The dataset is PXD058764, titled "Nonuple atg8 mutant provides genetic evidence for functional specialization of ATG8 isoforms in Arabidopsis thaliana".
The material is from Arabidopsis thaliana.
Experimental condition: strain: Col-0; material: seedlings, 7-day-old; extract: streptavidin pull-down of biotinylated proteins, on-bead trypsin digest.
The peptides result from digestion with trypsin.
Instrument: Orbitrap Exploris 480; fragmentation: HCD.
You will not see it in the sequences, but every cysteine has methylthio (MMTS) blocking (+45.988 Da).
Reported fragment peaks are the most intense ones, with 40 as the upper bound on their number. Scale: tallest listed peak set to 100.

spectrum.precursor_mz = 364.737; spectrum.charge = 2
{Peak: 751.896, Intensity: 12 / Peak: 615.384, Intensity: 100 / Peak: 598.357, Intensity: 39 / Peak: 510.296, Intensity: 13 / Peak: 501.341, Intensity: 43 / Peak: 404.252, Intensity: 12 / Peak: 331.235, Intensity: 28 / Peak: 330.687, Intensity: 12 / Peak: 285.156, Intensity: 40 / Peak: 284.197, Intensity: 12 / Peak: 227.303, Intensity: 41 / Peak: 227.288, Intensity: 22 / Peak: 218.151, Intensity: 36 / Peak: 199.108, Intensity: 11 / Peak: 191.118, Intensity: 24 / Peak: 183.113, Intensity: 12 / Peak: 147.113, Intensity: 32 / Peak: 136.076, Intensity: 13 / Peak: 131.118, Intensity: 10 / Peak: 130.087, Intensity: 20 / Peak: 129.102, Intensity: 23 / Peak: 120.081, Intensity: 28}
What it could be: {"INGLLAK": "99%"}
Modifications: none
Molecular formula: C33H61N9O9
Share of listed intensity explained: 64%
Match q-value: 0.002
Stretches of unproven order: none
Peak labels:
615.384,y6
501.341,y5
285.156,b3
598.357,y6-NH3
218.151,y2
147.113,y1
331.235,y3
129.102,y1-H2O
130.087,y1-NH3
284.197,int GLL